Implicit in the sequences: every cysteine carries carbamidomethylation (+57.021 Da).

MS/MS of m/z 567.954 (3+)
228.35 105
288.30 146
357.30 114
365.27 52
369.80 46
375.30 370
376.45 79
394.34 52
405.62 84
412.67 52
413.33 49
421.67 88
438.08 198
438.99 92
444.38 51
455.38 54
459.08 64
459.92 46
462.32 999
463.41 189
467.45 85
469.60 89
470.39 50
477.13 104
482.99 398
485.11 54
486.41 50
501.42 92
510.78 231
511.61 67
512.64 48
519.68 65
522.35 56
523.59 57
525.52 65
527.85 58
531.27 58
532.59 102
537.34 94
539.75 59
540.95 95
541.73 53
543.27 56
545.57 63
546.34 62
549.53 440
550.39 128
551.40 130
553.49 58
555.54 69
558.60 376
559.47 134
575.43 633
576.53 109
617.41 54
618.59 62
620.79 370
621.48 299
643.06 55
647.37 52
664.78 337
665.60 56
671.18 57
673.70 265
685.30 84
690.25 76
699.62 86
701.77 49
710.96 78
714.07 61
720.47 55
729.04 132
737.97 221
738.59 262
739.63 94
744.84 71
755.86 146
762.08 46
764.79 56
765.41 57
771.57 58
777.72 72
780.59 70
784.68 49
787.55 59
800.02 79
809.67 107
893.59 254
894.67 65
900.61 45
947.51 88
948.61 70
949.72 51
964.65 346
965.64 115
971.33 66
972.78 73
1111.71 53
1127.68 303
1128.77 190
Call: NLEPYFEAYISSLR (very high, 99%)
Elemental formula: C79H116N18O24
Theoretical neutral mass: 1700.8410 Da
Intensity explained: 51%
Bonds covered: 9 of 13
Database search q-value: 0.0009
Peptide ends: one end was not made by the enzyme
Order not shown by the fragments: N1-L2, P4-Y5, F6-E7, L13-R14
Annotated peaks: b2 at 228.35, y2 at 288.30, b3 at 357.30, y3 at 375.30, y3+i at 376.45, y7(2+) at 405.62, y4-18 at 444.38, y4 at 462.32, y4+i at 463.41, b8(2+) at 482.99, y5 at 575.43, y5+i at 576.53, b5 at 617.41, b10(2+) at 620.79, b11(2+) at 664.78, y11(2+) at 673.70, y6-18 at 720.47, y12-18(2+) at 729.04, y12(2+) at 737.97, y6 at 738.59, y6+i at 739.63, y7 at 809.67, b7 at 893.59, b7+i at 894.67, b8 at 964.65, b8+i at 965.64, b9 at 1127.68, b9+i at 1128.77

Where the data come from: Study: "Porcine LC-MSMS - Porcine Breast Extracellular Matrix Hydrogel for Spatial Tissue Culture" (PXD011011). Sample organism: Sus scrofa domesticus. Recorded for this sample: material: decellularized breast fatty tissue extracellular matrix. The peptides result from digestion with trypsin. Note that the instrument was LTQ Orbitrap Elite. Fragments were measured at unit resolution, so match them within 0.5 m/z.